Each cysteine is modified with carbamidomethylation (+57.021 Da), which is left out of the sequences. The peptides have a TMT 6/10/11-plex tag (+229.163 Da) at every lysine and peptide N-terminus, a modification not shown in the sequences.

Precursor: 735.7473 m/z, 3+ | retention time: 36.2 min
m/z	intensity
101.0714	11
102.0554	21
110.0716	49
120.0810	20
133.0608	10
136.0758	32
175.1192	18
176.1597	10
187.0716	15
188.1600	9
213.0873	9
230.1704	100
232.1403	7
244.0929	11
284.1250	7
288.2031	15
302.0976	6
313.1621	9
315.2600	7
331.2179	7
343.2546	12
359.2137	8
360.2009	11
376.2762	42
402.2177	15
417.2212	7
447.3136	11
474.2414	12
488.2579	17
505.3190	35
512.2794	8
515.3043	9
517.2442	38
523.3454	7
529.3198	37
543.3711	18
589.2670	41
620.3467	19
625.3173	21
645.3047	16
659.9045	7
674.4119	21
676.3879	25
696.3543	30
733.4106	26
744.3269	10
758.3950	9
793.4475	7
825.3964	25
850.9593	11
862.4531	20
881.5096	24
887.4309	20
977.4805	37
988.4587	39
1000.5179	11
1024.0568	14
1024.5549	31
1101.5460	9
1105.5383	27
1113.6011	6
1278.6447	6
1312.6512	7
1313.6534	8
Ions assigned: 376.2762: y1 +K, 505.3190: y2 +E, 620.3467: y3 +D, 659.9045: y7²⁺, 402.2177: b2 +GD, 517.2442: b3 +D, 645.3047: b4 +Q, 758.3950: b5 +L, 887.4309: b6 +E, 1000.5179: b7 +L, 1113.6011: b8 +I, 793.4475: b10²⁺ +KD, 850.9593: b11²⁺ +D, 101.0714: Imm-Q, 102.0554: Imm-E, 230.1704: whole tag
Suggested sequence: GDDQLELIKDDEK (0.99)
Mass error: +2.5 ppm
Backbone bonds with an ion: 10 of 12
Precursor neutral mass: 2204.220 Da

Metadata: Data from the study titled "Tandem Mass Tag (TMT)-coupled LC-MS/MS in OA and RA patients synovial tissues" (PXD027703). Sampled organism(s): Homo sapiens. Recorded for this sample: run type: fraction series; material: synovial tissue; mixed groups: rheumatoid arthritis pools and osteoarthritis pools; extract: high pH reversed-phase peptide fraction. The protease used was trypsin. Note that the data were acquired on Q Exactive with HCD fragmentation.